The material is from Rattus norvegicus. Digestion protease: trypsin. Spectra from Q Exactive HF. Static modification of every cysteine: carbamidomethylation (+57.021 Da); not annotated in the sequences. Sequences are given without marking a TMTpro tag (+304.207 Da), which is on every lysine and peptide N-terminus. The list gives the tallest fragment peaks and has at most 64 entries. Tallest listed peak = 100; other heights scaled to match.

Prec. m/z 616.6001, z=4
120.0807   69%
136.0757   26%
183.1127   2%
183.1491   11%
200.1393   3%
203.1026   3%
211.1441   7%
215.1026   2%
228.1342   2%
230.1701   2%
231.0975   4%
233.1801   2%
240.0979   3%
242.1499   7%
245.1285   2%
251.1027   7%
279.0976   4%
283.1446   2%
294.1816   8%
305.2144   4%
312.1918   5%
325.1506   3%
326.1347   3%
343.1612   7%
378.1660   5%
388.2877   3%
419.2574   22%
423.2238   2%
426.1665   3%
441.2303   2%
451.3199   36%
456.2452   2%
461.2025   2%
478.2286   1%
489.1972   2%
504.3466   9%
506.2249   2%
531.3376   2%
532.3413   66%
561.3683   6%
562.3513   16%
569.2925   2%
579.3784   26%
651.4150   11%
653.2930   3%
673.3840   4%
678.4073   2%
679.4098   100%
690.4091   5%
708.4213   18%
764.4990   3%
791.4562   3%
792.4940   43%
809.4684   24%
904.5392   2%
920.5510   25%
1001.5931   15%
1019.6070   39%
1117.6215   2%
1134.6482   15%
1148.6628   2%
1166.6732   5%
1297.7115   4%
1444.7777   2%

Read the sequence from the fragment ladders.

The precursor, m/z 616.6001 with charge state 4+, has neutral mass 2462.371 Da.

y series, read from the C-terminus, beginning at water plus a proton (19.018):
y1 451.3199: +432.3021 = K(+304.21)
y2 579.3784: +128.0585 = Q
y3 708.4213: +129.0429 = E
y4 809.4684: +101.0471 = T
y(n) 1166.6732: +357.2048 = an unassigned stretch
Final y -> MH+: 1296.71 = an unassigned stretch

The b ladder begins at 1.007 (a proton) and is read from the N-terminus:
b1 419.2574: +418.2501 = N with the terminal +304.21
b2 532.3413: +113.0839 = L/I
b3 679.4098: +147.0685 = F
b4 792.4940: +113.0842 = L/I
b5 920.5510: +128.0570 = Q
b7 1134.6482: +214.0972 = tentatively D + V, order unknown
b8 1297.7115: +163.0633 = Y
b9 1444.7777: +147.0662 = F

The complement of y 809.4684 lies 210.14 from b 1444.7777: tentatively L/I + P, order unknown

Combined: NLFLQ(214.0972 Da)YF(210.14 Da)TEQK. These steps give only the mass of each gap. Each L may be isoleucine.

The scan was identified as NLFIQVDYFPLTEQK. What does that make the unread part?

214.0972 = VD (calculated 214.095)
210.14 = PL (calculated 210.137)
Calculated mass 2462.371 Da; observed 2462.371 Da.

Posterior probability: 99%
Peak labels: 120.0807: Imm-F | 136.0757: Imm-Y | 183.1491: int(PL-CO) | 200.1393: int(QV-CO) | 203.1026: int(TE-CO) | 211.1441: int(PL) | 215.1026: int(VD) | 228.1342: int(QV) | 231.0975: int(TE) | 242.1499: int(IQ) | 245.1285: int(FP) | 251.1027: int(DY-CO) | 279.0976: int(DY) | 294.1816: int(PLT-H2O) | 305.2144: cleaved tag | 312.1918: int(PLT) | 343.1612: int(QVD) | 378.1660: int(VDY) | 419.2574: b1 | 426.1665: int(DYF) | 451.3199: y1 | 456.2452: int(IQVD) | 504.3466: a2 | 506.2249: int(QVDY) | 532.3413: b2 | 561.3683: y2-H2O | 562.3513: y2-NH3 | 569.2925: int(PLTEQ) | 579.3784: y2 | 651.4150: a3 | 679.4098: b3 | 690.4091: y3-H2O | 708.4213: y3 | 764.4990: a4 | 791.4562: y4-H2O | 792.4940: b4 | 809.4684: y4 | 904.5392: y5-H2O | 920.5510: b5 | 1117.6215: b7-NH3 | 1134.6482: b7 | 1148.6628: y7-H2O | 1166.6732: y7 | 1297.7115: b8 | 1444.7777: b9